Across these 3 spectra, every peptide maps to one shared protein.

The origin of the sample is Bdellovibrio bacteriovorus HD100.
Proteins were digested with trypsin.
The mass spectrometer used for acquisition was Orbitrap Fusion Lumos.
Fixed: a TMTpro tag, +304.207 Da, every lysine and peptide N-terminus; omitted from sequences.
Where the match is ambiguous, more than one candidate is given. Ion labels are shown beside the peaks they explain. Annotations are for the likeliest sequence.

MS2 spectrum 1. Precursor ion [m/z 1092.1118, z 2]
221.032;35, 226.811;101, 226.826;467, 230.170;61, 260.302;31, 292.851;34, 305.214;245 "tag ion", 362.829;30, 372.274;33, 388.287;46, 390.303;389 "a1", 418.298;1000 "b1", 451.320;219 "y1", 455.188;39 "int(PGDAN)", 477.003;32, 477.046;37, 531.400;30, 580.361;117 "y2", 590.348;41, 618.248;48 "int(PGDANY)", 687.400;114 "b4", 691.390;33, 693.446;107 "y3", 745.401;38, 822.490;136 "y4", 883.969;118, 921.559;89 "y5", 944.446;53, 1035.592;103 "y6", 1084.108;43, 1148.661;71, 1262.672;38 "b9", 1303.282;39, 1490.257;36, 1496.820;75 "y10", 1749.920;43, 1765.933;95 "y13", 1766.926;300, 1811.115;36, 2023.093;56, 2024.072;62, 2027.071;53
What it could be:
1. IPGDANYLNVELEK - 99%

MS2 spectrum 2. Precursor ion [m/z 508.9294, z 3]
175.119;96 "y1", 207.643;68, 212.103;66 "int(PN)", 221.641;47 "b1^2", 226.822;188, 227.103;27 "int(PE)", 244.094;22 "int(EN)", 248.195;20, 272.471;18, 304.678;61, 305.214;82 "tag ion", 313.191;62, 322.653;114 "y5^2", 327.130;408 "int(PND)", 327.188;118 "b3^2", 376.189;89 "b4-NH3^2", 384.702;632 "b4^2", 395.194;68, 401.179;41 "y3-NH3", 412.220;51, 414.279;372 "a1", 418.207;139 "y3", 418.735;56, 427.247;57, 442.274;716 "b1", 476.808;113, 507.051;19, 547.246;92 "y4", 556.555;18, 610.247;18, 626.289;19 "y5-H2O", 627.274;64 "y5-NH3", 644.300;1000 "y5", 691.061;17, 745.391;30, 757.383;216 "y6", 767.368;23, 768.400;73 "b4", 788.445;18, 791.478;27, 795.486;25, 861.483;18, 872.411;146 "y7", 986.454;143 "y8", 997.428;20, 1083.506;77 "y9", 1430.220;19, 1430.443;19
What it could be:
1. HPNDIPENER - 99%

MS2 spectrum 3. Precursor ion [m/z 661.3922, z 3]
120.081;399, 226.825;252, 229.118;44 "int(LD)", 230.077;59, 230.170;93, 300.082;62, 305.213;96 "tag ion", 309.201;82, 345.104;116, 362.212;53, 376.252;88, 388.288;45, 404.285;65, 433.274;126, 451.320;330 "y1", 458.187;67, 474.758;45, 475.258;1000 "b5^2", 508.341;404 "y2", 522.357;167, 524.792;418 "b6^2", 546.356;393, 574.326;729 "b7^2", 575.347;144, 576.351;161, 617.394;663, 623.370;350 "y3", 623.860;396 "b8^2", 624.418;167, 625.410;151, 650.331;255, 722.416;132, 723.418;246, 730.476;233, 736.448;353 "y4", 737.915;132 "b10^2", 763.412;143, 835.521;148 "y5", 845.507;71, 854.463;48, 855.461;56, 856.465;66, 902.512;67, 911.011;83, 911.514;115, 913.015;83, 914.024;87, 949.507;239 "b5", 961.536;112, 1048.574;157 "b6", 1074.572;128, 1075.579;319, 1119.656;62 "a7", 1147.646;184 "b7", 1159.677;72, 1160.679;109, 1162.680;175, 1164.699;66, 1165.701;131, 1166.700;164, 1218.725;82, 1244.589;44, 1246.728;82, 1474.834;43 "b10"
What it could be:
1. REMLDVVVIDGK - 99%

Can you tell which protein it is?
succinate dehydrogenase (sdhA, Q6MRQ0).

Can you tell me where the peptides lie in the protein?
REMLDVVVIDGK (191-202), HPNDIPENER (306-315), IPGDANYLNVELEK (544-557).

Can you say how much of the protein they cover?
6% of the protein: 36 of 638 residues.